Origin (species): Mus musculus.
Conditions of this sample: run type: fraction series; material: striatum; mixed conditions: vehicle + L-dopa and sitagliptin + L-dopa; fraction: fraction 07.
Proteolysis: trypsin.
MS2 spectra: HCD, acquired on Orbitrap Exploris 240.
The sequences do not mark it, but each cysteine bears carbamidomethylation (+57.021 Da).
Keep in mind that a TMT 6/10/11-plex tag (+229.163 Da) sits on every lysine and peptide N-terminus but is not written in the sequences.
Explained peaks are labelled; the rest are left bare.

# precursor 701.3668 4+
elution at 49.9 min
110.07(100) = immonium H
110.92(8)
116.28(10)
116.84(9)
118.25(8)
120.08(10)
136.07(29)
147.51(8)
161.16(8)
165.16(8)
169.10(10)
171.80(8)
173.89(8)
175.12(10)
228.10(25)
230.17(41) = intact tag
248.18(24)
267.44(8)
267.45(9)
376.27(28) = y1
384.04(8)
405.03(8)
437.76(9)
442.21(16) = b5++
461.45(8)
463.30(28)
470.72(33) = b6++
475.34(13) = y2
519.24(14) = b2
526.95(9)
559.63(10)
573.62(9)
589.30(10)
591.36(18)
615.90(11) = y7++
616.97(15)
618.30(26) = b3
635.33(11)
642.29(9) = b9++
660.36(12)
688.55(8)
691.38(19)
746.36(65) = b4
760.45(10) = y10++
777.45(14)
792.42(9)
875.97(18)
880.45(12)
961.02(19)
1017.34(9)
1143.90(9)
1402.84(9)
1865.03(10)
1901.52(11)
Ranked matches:
* CEVQHGIDDSSDAVEVKVK | 99%
Modifications: only the fixed ones
Monoisotopic mass: 2801.4838 Da
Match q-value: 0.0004
From protein: Brevican core protein (Bcan, Q61361)
Protein positions: 136-154
Observed mass: 2801.438 Da
Stretches of unproven order: C1-E2, I7-D9, S10-D12, A13-K17